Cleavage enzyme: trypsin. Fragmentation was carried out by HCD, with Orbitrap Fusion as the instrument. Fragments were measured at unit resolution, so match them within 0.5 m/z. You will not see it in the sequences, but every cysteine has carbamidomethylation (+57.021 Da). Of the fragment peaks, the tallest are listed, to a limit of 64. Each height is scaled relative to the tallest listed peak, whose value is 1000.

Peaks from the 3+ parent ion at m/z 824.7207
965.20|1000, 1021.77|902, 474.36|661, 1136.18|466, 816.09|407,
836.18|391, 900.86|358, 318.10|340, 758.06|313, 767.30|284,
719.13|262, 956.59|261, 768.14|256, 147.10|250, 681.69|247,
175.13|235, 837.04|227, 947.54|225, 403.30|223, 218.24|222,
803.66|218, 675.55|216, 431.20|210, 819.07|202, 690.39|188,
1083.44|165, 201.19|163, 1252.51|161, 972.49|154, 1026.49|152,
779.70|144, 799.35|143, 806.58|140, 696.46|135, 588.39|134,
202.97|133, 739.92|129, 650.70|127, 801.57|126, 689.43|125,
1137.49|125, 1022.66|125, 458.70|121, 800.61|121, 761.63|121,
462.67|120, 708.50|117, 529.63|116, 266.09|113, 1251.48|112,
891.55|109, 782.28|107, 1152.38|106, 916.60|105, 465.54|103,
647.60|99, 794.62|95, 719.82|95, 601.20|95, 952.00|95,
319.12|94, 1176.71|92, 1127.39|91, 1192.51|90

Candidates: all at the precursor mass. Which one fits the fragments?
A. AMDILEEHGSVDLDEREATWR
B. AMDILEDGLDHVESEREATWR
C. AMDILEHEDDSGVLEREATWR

A fits best.

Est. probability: 0.99
Peak assignments: 175.13 -> y1; 202.97 -> b2; 318.10 -> b3; 431.20 -> b4; 474.36 -> y7 2+; 588.39 -> y9 2+; 647.60 -> b17 3+; 719.13 -> y18 3+; 767.30 -> y13 2+; 836.18 -> y14 2+; 900.86 -> y15 2+; 947.54 -> y7; 965.20 -> y16 2+; 1021.77 -> y17 2+; 1083.44 -> b10